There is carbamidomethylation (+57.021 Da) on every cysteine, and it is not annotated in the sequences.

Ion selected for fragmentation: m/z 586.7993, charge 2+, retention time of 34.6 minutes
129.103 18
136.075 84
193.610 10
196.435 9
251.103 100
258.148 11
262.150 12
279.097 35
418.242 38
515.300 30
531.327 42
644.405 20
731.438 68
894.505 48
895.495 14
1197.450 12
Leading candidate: DYYSILGVSR
Chance of being right: 0.99
Alternatives: n/a
PTMs: none; Error: -2.8 ppm; Share of listed intensity explained: 81%; Bonds covered: 6 of 9; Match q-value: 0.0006; Order not shown by the fragments: D1-Y2, G7-V8, S9-R10
Marked peaks:
| m/z | ion |
|---|---|
| 251.10 | a2 |
| 136.08 | Y immonium |
| 731.44 | y7 |
| 894.51 | y8 |
| 531.33 | y5 |
| 418.24 | y4 |
| 279.10 | b2 |
| 644.41 | y6 |
| 262.15 | y2 |

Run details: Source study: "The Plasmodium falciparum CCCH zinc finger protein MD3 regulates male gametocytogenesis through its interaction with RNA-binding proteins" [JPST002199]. Sample details: organism: Plasmodium falciparum. The enzyme used for digestion was trypsin. Fragmentation mode: HCD.